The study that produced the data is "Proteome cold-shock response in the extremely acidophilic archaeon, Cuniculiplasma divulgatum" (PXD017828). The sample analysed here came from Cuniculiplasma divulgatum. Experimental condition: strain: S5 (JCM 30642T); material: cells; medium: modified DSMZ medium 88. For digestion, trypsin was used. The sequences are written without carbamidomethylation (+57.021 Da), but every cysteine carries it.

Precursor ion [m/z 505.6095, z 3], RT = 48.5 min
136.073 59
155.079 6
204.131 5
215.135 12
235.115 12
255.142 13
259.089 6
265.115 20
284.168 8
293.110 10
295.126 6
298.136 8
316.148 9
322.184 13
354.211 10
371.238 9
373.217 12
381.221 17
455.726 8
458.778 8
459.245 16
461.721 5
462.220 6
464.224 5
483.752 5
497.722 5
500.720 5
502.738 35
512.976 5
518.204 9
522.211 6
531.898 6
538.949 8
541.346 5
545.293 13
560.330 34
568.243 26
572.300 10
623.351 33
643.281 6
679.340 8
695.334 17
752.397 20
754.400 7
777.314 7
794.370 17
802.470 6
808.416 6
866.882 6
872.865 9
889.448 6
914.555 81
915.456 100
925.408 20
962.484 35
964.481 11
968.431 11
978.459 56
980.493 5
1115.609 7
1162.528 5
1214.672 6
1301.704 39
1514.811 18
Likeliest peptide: GGVSVLLVDRNEEK, 90%
Mods: none | Chemical formula: C64H111N19O23 | Calculated mass: 1513.8100 Da | Precursor mass error: -2.2 ppm | Matched intensity: 8% | Cleavages seen: 4 of 13 | Neutral mass: 1513.807 Da | Residues the ladder does not order: G1-V3, V8-K14
Peaks accounted for: {"y7": 889.45, "y9": 1115.61, "y10": 1214.67, "y11": 1301.70, "parent": 1514.81}